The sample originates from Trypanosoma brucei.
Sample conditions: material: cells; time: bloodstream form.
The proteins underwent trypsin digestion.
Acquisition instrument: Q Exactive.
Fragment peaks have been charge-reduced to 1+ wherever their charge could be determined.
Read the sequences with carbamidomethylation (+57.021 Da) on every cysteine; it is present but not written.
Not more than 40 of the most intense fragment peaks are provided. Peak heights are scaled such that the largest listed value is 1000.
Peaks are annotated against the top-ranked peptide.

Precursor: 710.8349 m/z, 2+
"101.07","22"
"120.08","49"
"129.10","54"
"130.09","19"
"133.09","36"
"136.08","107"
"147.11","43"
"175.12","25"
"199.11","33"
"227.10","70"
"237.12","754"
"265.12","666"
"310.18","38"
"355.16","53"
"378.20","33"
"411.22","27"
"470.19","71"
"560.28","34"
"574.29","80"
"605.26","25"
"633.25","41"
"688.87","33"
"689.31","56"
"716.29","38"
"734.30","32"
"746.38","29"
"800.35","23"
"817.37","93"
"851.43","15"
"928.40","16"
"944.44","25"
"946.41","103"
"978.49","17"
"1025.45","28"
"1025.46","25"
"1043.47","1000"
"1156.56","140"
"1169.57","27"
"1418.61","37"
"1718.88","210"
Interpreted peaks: [(147.11, "y1 +K"), (310.18, "y2 +Y"), (411.22, "y3 +T"), (574.29, "y4 +Y"), (689.31, "y5 +D"), (817.37, "y6 +Q"), (946.41, "y7 +E"), (1043.47, "y8 +P"), (1156.56, "y9 +L"), (265.12, "b2 +TY"), (378.20, "b3 +L"), (129.10, "y1-H2O"), (130.09, "y1-NH3"), (800.35, "y6-NH3"), (928.40, "y7-H2O"), (1025.46, "y8-H2O"), (237.12, "a2"), (199.11, "internal-PE-CO"), (227.10, "internal-PE"), (355.16, "internal-PEQ"), (470.19, "internal-PEQD"), (633.25, "internal-PEQDY"), (734.30, "internal-PEQDYT"), (101.07, "immonium Q"), (136.08, "immonium Y")]
Suggested sequence: TYLPEQDYTYK (prob. 0.99)
Mods: none; Elemental formula: C66H93N13O22; Precursor error: -0.4 ppm; Neutral mass: 1419.655 Da; Stretches of unproven order: T1-Y2